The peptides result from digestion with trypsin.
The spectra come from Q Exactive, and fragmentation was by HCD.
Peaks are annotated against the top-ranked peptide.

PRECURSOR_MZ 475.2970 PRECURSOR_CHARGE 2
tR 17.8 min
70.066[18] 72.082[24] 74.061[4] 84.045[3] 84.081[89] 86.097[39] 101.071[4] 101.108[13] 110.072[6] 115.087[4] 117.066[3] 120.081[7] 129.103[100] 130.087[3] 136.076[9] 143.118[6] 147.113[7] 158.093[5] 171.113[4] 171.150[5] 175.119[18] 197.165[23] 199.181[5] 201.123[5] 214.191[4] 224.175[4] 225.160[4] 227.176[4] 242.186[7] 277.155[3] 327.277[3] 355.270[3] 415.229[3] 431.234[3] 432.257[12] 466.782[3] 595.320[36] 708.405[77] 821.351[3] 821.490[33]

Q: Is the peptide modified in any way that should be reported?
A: Negative.

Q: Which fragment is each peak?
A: 175.119 is y1 +R, 432.257 is y4 +SAV, 595.320 is y5 +Y, 708.405 is y6 +I, 821.490 is y7 +I, 242.186 is b2 +KI, 355.270 is b3 +I, 158.093 is y1-NH3, 415.229 is y4-NH3, 224.175 is b2-H2O, 225.160 is b2-NH3, 101.108 is a1, 214.191 is a2, 327.277 is a3, 466.782 is prec-NH3^2+, 143.118 is int AV-CO, 171.113 is int AV, 199.181 is int II-CO, 227.176 is int II, 277.155 is int IY, 72.082 is imm(V), 84.081 is imm(K-NH3), 86.097 is imm(L/I), 136.076 is imm(Y)

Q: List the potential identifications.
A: KIIYSAVR
Confidence: confident
Other candidates: nothing close

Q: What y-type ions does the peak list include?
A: y1, y4, y5, y6 and y7.

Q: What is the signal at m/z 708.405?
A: The m/z 708.405 peak is y6, meaning the last 6 residues (IYSAVR), charge 1+.

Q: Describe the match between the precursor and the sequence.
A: Against the calculated m/z of 475.2951, the error is +4.0 ppm.